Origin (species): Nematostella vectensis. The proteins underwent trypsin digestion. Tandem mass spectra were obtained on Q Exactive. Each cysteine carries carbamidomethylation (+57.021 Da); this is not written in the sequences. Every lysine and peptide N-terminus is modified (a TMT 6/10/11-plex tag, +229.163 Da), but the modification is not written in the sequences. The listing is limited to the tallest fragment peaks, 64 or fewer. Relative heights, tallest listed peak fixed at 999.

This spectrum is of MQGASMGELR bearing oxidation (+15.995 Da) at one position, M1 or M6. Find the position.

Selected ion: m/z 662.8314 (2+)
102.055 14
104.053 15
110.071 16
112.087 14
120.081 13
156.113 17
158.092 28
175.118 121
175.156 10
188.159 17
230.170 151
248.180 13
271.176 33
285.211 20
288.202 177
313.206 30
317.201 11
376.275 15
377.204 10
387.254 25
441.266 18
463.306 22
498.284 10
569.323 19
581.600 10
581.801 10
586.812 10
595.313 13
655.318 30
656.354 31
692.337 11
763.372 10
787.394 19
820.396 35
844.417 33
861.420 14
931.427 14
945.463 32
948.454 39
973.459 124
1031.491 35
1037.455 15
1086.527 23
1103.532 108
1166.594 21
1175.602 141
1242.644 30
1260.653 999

The position is M1, as in M(+15.99)QGASMGELR. ion(s): y6+ at 692.337, y8+ at 820.396 and y9+ at 948.454 | fits: M1 | does not fit: M6.

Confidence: very strong, 99%
Peak annotations: imm. E (102.055), imm. M (104.053), imm. R-NH3 (112.087), y1-NH3+ (158.092), y1+ (175.118), tag ion (230.170), y2-NH3+ (271.176), y2+ (288.202), b1+ (377.204), b2-CH4SO+ (441.266), b3-CH4SO+ (498.284), b4-CH4SO+ (569.323), b5-CH4SO+ (656.354), y6+ (692.337), y7+ (763.372), b6-CH4SO+ (787.394), y8+ (820.396), b7-CH4SO+ (844.417), y9-NH3+ (931.427), y9+ (948.454), b8-CH4SO+ (973.459), b8+ (1037.455)